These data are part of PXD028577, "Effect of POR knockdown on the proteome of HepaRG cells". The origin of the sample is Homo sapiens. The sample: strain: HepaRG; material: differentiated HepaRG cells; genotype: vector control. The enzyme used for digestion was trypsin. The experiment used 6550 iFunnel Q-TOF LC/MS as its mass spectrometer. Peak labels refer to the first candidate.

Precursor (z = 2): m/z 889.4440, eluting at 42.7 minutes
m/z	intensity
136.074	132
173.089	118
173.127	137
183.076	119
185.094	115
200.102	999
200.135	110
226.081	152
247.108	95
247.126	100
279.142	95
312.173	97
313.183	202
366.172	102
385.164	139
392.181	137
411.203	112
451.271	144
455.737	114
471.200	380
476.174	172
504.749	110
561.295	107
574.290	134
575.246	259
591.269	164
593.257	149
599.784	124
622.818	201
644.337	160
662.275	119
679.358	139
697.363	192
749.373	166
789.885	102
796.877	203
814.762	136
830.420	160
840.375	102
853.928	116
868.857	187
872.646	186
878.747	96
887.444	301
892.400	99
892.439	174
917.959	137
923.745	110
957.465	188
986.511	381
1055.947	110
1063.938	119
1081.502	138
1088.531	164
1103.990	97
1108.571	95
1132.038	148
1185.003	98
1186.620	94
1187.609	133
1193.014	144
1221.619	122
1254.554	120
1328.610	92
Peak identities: y2 +PM 247.108, y4 +HS 471.200, y6 +LI 697.363, y9 +DLY 1088.531, y10 +V 1187.609, y13++ +LDY 789.885, y14++ +Q 853.928, b2 +AQ 200.102, b3 +L 313.183, b5 +DY 591.269, b9 1081.502, y6-H2O 679.358, b2-NH3 183.076, immonium Y 136.074
Top hit: AQLDYVDLYLIHSPM (confidence 0.99)
Elemental formula: C82H124N18O24S
Mass error: -1.2 ppm
Explained intensity: 30%
Cleavages seen: 8 of 14
Protein match: Aldo-keto reductase family 1 member C3 (AKR1C3, P42330)
Neutral mass: 1776.873 Da
Order taken from the database: D4-Y5, D7-Y9, H12-S13, P14-M15